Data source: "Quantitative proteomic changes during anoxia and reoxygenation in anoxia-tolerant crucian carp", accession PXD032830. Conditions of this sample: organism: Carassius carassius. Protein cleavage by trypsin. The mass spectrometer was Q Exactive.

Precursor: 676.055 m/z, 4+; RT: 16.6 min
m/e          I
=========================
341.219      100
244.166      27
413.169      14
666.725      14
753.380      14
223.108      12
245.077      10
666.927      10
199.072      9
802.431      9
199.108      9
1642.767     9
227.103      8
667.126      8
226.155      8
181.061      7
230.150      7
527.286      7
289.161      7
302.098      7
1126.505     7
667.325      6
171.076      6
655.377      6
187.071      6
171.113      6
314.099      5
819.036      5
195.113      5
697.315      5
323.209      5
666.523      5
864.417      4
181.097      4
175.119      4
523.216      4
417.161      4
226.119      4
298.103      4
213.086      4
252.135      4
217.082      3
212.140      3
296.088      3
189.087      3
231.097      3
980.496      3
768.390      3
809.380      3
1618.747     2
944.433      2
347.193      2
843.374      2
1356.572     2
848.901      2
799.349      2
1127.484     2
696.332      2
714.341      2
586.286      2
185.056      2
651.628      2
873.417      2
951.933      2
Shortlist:
1. ESDEGEETKTEGGEDKVQPEADPPK	90%
Calculated monoisotopic mass: 2700.1886 Da; Bonds covered: 7 of 24; Observed mass: 2700.191 Da
Marked peaks:
y3(2+)	171.113
internal-EG	187.071
a2	189.087
internal-PP	195.113
b2-18	199.072
internal-PE-28	199.108
internal-TK-18	212.140
internal-DP	213.086
b2	217.082
internal-QP	226.119
y2-18	226.155
internal-PE	227.103
internal-TK	230.150
internal-ET	231.097
y2	244.166
internal-DE	245.077
internal-DEG	302.098
b3-18	314.099
y3-18	323.209
y3	341.219
internal-PEAD	413.169
internal-GEET	417.161
y5	527.286
y7	753.380
y16(2+)	848.901
y8-17	864.417
y9	980.496